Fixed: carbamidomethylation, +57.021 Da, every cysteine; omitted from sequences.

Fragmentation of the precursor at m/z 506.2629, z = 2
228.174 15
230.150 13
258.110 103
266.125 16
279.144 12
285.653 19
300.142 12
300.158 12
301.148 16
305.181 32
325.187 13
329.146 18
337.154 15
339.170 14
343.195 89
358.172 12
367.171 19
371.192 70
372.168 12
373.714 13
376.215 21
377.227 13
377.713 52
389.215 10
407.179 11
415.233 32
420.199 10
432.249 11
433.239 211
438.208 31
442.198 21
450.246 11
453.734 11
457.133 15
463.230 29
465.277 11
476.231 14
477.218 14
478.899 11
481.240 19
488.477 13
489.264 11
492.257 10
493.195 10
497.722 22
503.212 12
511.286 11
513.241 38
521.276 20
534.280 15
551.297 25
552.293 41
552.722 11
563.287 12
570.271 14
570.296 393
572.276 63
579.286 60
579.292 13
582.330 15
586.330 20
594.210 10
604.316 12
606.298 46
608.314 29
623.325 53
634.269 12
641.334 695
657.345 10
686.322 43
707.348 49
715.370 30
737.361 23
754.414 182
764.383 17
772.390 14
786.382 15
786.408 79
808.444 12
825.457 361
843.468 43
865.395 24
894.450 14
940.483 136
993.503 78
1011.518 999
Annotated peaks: {"y(3)": 305.181, "y(4)": 376.215, "y(5)": 433.239, "y(6)": 570.296, "y(6) 2+": 285.653, "y(7)": 641.334, "y(8)": 754.414, "y(8) 2+": 377.713, "y(9)": 825.457, "y(10)": 940.483, "b(3)": 258.110, "b(4)": 371.192, "b(6)": 579.286, "b(8)": 707.348, "y(5)-H2O": 415.233, "y(6)-H2O": 552.293, "y(7)-H2O": 623.325, "a(4)": 343.195, "parent": 1011.518, "internal-AHG": 266.125, "internal-HGAT": 367.171}
Best hit: ADAIAHGATGK (99%)
Mods: none | Calculated monoisotopic mass: 1010.5145 Da | Precursor error: -3.2 ppm | Bond coverage: 8 of 10 | Protein's organism: Akkermansia muciniphila | Neutral mass: 1010.511 Da | Specificity: one end was not made by the enzyme | Stretches of unproven order: T9-K11

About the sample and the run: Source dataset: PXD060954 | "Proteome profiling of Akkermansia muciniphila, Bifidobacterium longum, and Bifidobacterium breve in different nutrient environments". In terms of species, the sample is from Akkermansia muciniphila ATCC BAA-835. Sample details: strain: ATCC BAA-835; treatment: monoculture; medium: BHI base medium; material: cell pellet; time: 24 h. Cleaved with trypsin. For these measurements the instrument was timsTOF Pro.